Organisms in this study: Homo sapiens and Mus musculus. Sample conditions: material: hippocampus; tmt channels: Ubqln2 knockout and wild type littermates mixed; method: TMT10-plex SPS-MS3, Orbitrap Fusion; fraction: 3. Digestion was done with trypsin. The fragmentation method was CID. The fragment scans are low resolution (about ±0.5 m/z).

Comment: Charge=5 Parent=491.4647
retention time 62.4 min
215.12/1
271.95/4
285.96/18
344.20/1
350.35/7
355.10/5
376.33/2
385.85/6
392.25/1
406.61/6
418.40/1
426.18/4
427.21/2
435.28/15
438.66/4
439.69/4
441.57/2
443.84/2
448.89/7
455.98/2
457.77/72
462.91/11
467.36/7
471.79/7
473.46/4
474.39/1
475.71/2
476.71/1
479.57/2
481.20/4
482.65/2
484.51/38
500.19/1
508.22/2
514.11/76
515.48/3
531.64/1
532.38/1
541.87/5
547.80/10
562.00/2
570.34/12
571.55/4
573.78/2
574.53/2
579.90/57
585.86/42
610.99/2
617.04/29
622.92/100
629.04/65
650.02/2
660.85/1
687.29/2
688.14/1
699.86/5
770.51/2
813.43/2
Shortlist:
  (+229.16)-NILENTPENHPDHSHLK(+229.16) | fairly high, 95%
Mods: a TMT 6/10/11-plex tag on the N-terminus and a TMT 6/10/11-plex tag on K17
Molecular formula: C101[13C]8H171N29[15N]2O33
Calculated monoisotopic mass: 2452.2865 Da
Error: +0.3 ppm
Intensity explained: 25%
Bonds covered: 4 of 16
Neutral mass: 2452.287 Da
Explained peaks:
y5 2+: 426.18
y14 3+: 629.04
b2: 457.77
b3 2+: 285.96
b4: 699.86
b2-H2O: 439.69